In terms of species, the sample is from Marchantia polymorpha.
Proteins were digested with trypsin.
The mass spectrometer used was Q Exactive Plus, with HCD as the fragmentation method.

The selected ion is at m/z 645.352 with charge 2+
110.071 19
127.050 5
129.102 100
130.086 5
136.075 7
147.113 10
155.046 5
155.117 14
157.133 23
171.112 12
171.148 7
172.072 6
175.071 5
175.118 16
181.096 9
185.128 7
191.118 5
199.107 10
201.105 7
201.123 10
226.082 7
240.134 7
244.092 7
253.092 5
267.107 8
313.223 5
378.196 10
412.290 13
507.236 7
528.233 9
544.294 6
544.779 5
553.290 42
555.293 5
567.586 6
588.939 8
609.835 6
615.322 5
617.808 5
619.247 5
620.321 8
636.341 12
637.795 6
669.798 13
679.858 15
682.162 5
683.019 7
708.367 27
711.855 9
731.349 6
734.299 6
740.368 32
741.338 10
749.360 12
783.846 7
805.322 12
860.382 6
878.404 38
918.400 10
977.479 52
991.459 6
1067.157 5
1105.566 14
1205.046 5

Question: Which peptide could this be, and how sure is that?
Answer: ALKVEELEGSSK (prob. 99%)

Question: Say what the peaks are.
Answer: y(1) (147.113); y(4) (378.196); y(5) (507.236); y(6) (620.321); y(7) (749.360); y(8) (878.404); y(9) (977.479); y(10) (1105.566); y(10)²⁺ (553.290); y(11)²⁺ (609.835); b(2) (185.128); b(3) (313.223); b(4) (412.290); y(1)-H2O (129.102); y(1)-NH3 (130.086); y(7)-H2O (731.349); y(10)-H2O²⁺ (544.294); y(10)-NH3²⁺ (544.779); a(2) (157.133); p-H2O²⁺ (636.341)

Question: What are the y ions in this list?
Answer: y1, y4, y5, y6, y7, y8, y9, y10 and y11.

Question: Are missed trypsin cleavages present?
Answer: 1: after K3.

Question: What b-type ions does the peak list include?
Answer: b2, b3 and b4.

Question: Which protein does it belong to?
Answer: Protein kinase domain-containing protein (AXG93_1543s1170, A0A176VYQ2), residues 202 to 213 (not unique: other genes encoding it, 1).